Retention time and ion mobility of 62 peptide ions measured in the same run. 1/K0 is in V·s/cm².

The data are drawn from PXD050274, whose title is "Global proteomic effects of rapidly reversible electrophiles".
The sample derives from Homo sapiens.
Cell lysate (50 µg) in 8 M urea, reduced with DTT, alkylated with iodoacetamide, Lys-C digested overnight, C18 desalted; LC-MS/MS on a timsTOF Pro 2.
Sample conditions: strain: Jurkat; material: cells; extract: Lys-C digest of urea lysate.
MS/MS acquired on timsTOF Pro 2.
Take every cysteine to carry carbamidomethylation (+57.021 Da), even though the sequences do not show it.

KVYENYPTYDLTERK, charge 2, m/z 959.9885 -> 1/K0 1.139, RT 24.3 min
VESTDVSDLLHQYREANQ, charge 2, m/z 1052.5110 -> 1/K0 1.165, RT 33.2 min
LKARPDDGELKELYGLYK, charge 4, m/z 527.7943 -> 1/K0 0.858, RT 30.7 min
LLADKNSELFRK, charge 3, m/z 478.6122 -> 1/K0 0.796, RT 23.1 min
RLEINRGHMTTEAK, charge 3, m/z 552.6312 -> 1/K0 0.847, RT 16.5 min
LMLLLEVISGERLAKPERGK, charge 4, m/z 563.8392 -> 1/K0 0.852, RT 40.6 min
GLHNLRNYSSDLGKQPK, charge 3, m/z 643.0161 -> 1/K0 0.932, RT 20.3 min
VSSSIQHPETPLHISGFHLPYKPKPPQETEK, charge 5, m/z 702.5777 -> 1/K0 0.993, RT 29.1 min
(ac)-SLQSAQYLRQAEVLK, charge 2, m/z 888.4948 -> 1/K0 1.181, RT 36.1 min
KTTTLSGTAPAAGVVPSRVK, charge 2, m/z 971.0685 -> 1/K0 1.183, RT 22.6 min
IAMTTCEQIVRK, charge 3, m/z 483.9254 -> 1/K0 0.754, RT 23.0 min
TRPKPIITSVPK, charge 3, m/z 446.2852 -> 1/K0 0.831, RT 19.8 min
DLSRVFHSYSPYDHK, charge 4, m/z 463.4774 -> 1/K0 0.755, RT 28.2 min
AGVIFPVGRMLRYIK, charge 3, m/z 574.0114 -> 1/K0 0.840, RT 38.6 min
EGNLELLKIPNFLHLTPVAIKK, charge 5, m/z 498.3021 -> 1/K0 0.818, RT 43.3 min
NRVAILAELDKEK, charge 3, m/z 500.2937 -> 1/K0 0.834, RT 27.7 min
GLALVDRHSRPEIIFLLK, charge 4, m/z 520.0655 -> 1/K0 0.869, RT 36.9 min
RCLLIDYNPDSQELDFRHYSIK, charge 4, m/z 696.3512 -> 1/K0 0.903, RT 34.9 min
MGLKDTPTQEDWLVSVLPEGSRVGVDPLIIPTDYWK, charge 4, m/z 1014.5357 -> 1/K0 1.146, RT 50.2 min
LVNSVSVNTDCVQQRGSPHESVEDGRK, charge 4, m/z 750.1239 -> 1/K0 0.971, RT 21.2 min
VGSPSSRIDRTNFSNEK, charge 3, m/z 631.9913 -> 1/K0 0.880, RT 18.9 min
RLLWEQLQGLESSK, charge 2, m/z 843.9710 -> 1/K0 1.082, RT 36.7 min
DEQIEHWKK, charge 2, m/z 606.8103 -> 1/K0 0.901, RT 17.9 min
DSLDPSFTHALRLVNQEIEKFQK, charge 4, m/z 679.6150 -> 1/K0 0.903, RT 45.6 min
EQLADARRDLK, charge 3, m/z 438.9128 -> 1/K0 0.717, RT 18.0 min
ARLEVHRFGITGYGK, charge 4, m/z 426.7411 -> 1/K0 0.801, RT 24.2 min
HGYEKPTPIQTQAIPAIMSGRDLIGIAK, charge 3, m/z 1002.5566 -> 1/K0 1.192, RT 37.0 min
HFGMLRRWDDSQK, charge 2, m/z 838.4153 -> 1/K0 1.100, RT 23.5 min
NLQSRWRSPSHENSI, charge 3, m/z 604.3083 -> 1/K0 0.833, RT 21.3 min
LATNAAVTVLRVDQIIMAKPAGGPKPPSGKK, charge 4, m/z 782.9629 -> 1/K0 1.034, RT 34.8 min
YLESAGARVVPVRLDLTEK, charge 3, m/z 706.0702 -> 1/K0 1.009, RT 31.9 min
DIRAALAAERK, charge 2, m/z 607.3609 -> 1/K0 0.975, RT 22.4 min
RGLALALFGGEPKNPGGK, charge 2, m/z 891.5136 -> 1/K0 1.120, RT 31.1 min
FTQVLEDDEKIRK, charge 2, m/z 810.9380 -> 1/K0 1.080, RT 22.3 min
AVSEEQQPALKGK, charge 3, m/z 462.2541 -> 1/K0 0.741, RT 16.0 min
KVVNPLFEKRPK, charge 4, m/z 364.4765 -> 1/K0 0.713, RT 19.7 min
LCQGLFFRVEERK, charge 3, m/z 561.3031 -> 1/K0 0.825, RT 29.2 min
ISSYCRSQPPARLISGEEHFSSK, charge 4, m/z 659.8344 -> 1/K0 0.910, RT 24.2 min
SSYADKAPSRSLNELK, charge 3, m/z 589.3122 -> 1/K0 0.901, RT 21.0 min
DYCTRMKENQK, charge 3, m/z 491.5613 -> 1/K0 0.764, RT 14.0 min
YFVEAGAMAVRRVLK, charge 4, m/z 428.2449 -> 1/K0 0.730, RT 32.9 min
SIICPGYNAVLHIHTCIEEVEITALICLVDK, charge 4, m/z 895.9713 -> 1/K0 1.075, RT 54.7 min
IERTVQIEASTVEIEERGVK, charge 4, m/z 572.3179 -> 1/K0 0.908, RT 28.2 min
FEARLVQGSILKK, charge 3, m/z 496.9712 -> 1/K0 0.820, RT 29.3 min
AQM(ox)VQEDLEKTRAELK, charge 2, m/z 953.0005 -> 1/K0 1.158, RT 24.5 min
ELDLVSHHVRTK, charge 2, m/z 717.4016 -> 1/K0 1.025, RT 19.4 min
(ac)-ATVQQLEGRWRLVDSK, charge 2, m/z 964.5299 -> 1/K0 1.154, RT 36.4 min
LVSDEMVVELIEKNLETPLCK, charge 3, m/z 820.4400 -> 1/K0 1.029, RT 51.2 min
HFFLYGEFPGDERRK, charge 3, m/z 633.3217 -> 1/K0 0.919, RT 29.8 min
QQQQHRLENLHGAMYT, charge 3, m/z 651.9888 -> 1/K0 0.888, RT 21.2 min
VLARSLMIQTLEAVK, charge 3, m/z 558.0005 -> 1/K0 0.856, RT 38.1 min
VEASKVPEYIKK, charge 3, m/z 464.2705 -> 1/K0 0.752, RT 19.8 min
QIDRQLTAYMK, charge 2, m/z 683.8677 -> 1/K0 0.995, RT 26.4 min
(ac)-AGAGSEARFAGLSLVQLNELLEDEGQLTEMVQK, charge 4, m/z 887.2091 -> 1/K0 1.076, RT 55.7 min
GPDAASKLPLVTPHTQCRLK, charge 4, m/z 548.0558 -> 1/K0 0.821, RT 24.5 min
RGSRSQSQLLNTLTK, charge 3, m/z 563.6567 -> 1/K0 0.876, RT 23.0 min
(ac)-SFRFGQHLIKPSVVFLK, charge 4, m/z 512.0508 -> 1/K0 0.865, RT 37.9 min
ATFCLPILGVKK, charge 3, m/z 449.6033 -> 1/K0 0.741, RT 37.9 min
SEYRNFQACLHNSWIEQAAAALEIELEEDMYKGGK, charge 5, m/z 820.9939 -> 1/K0 1.023, RT 51.0 min
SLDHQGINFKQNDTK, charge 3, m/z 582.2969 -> 1/K0 0.867, RT 19.8 min
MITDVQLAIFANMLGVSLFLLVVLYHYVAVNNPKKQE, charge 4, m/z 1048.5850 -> 1/K0 1.214, RT 56.7 min
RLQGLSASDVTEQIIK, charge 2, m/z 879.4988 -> 1/K0 1.105, RT 32.4 min